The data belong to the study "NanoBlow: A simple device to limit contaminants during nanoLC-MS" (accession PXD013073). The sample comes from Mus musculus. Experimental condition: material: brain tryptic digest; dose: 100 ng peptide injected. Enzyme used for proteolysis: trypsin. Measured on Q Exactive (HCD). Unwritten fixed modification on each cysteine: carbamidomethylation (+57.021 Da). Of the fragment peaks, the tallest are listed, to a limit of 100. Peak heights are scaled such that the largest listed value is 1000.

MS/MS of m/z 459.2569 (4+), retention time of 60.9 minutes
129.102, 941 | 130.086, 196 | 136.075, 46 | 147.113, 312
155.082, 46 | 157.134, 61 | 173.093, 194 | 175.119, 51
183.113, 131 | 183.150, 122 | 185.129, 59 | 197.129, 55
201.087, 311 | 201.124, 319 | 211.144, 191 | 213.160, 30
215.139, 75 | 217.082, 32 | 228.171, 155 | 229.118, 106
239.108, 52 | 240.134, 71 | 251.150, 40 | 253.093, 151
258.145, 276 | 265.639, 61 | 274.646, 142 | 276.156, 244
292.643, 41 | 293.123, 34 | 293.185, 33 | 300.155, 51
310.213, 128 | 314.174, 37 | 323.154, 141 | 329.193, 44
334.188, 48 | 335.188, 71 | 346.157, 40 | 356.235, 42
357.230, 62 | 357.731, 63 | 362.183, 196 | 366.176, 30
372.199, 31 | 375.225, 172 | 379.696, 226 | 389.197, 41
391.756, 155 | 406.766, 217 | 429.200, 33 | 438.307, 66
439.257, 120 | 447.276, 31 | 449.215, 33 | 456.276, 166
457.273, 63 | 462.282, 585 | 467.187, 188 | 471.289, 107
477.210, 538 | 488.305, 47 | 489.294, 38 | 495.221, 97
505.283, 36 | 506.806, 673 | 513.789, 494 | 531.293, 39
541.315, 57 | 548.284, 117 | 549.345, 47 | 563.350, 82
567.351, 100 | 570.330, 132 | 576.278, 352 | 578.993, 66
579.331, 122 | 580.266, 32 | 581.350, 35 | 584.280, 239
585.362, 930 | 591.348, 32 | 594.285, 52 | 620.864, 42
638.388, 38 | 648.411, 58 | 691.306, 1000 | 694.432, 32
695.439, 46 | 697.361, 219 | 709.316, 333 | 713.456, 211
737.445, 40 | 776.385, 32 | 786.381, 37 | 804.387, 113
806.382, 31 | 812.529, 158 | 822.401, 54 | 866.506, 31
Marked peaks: 147.113 is y(1) +K | 276.156 is y(2) +E | 375.225 is y(3) +V | 488.305 is y(4) +L | 585.362 is y(5) +P | 293.185 is y(5)^2 | 713.456 is y(6) +K | 357.230 is y(6)^2 | 812.529 is y(7) +V | 406.766 is y(7)^2 | 471.289 is y(8)^2 +E | 506.806 is y(9)^2 +A | 563.350 is y(10)^2 +L | 620.864 is y(11)^2 +D | 531.293 is y(14)^3 +HDV | 495.221 is b(4) | 594.285 is b(5) +V | 709.316 is b(6) +D | 822.401 is b(7) +L | 129.102 is y(1)-H2O | 130.086 is y(1)-NH3 | 258.145 is y(2)-H2O | 567.351 is y(5)-H2O | 462.282 is y(8)-H2O^2 | 362.183 is b(3)-H2O | 477.210 is b(4)-H2O | 239.108 is b(4)-H2O^2 | 576.278 is b(5)-H2O | 691.306 is b(6)-H2O | 346.157 is b(6)-H2O^2 | 804.387 is b(7)-H2O | 215.139 is a(2) | 157.134 is internal LA-CO | 173.093 is internal AE-CO | 183.150 is internal PL-CO | 185.129 is internal LA | 201.087 is internal AE | 201.124 is internal DL-CO | 211.144 is internal PL | 213.160 is internal LV | 228.171 is internal VK | 229.118 is internal DL | 251.150 is internal LH | 253.093 is internal HD | 300.155 is internal DLA | 310.213 is internal PLV | 314.174 is internal LAE | 366.176 is internal LHD | 429.200 is internal DLAE | 438.307 is internal VKPL | 439.257 is internal PLVE | 467.187 is internal HDVD
Proposed peptide: ELHDVDLAEVKPLVEK
Assignment confidence: 99%
Modified residues: none; Error: +5.5 ppm; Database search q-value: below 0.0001; Residues the ladder does not order: E1-L2, H3-D4